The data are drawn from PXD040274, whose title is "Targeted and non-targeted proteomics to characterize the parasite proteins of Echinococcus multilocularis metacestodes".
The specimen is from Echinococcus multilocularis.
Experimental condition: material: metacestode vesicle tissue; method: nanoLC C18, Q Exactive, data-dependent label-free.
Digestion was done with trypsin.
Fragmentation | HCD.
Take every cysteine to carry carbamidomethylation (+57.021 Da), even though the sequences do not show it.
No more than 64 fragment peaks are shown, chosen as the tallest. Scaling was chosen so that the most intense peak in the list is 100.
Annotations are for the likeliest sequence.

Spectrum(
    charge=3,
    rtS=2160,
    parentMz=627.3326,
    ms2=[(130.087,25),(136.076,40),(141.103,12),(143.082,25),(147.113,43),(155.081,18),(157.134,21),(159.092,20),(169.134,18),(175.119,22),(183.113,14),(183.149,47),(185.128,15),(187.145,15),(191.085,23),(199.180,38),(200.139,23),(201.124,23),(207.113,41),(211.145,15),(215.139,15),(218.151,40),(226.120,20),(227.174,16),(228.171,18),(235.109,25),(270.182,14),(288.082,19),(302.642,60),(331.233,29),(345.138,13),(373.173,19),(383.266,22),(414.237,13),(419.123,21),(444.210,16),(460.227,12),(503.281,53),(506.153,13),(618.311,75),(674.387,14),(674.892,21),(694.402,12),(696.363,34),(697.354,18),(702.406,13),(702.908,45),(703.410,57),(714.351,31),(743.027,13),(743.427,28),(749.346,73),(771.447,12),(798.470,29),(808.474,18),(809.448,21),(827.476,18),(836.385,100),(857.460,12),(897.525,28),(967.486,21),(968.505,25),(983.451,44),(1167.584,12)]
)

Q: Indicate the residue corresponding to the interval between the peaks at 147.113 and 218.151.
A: The gap comes to 71.038. The residue that fits is alanine (A), residue mass 71.037.

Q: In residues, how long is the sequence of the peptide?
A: Residue count: 18.

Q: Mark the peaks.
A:
147.113  y1+ +K
218.151  y2+ +A
331.233  y3+ +I
503.281  y5+ +GD
618.311  y6+ +D
749.346  y7+ +M
836.385  y8+ +S
983.451  y9+ +F
228.171  b2+ +VK
798.470  b8+
897.525  b9+ +V
130.087  y1-NH3+
200.139  y2-H2O+
201.124  y2-NH3+
211.145  b2-NH3+
288.082  int DGD
345.138  int ATDG
373.173  int TDGV
419.123  int MDGD

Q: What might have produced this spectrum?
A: VKLIATDGVFSMDGDIAK, probability 99%

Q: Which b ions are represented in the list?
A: b2, b8 and b9.

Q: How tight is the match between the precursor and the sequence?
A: Theoretical m/z 627.3326; mass error -0.1 ppm.

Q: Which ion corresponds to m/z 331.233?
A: The peak at m/z 331.233 belongs to y3+, i.e. the last 3 residues (IAK), charge 1+.